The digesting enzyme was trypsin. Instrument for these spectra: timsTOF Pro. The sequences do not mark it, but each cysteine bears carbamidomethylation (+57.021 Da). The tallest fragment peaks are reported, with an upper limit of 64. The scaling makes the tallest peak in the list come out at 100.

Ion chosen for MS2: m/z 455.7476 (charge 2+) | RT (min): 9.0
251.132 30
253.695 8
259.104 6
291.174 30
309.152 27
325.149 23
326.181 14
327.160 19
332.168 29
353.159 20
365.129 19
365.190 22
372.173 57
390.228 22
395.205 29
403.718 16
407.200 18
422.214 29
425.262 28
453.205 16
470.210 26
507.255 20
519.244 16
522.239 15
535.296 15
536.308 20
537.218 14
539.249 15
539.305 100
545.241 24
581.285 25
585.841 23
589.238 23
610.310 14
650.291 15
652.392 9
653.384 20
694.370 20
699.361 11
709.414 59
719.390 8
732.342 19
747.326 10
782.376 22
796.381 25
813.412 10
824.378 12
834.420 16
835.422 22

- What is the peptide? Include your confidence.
  * SNGLNHIR	99%

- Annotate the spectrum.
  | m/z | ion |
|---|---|
| 259.10 | b(3) |
| 403.72 | y(7)-NH3^2 |
| 422.21 | int(GLNH) |
| 425.26 | y(3) |
| 539.31 | y(4) |
| 652.39 | y(5) |
| 709.41 | y(6) |